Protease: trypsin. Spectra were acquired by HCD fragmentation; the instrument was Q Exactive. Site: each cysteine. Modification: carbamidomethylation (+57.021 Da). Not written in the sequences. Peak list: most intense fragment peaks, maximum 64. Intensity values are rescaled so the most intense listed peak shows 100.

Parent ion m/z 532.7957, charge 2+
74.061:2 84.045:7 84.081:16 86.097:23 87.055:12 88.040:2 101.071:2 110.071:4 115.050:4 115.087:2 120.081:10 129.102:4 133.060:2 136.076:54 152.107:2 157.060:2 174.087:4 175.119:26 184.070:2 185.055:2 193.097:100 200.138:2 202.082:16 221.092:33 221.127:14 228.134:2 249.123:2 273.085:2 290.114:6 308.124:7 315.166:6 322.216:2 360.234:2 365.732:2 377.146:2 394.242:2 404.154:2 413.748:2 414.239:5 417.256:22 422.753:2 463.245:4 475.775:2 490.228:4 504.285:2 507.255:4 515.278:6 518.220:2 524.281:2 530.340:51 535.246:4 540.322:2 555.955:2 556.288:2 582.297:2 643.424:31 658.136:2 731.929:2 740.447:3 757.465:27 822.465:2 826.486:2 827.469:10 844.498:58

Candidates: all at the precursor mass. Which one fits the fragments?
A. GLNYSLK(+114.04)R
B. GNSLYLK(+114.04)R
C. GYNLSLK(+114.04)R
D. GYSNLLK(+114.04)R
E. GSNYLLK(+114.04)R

Option D. Matched b and y ions: 5 for A, 5 for B, 9 for C, 12 for D and 7 for E.

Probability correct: 99%
Identified fragments: 86.10 -> immonium L/I | 87.06 -> immonium N | 136.08 -> immonium Y | 174.09 -> internal SN-CO | 175.12 -> y1 | 184.07 -> internal SN-H2O | 193.10 -> a2 | 200.14 -> internal NL-CO | 202.08 -> internal SN | 221.09 -> b2 | 228.13 -> internal NL | 290.11 -> b3-H2O | 308.12 -> b3 | 315.17 -> internal SNL | 322.22 -> y4++ | 404.15 -> b4-H2O | 413.75 -> y6-H2O++ | 414.24 -> y6-NH3++ | 417.26 -> y2 | 422.75 -> y6++ | 504.29 -> y7++ | 507.26 -> a5 | 518.22 -> b5-NH3 | 524.28 -> p-NH3++ | 530.34 -> y3 | 535.25 -> b5 | 643.42 -> y4 | 740.45 -> y5-NH3 | 757.47 -> y5 | 826.49 -> y6-H2O | 827.47 -> y6-NH3 | 844.50 -> y6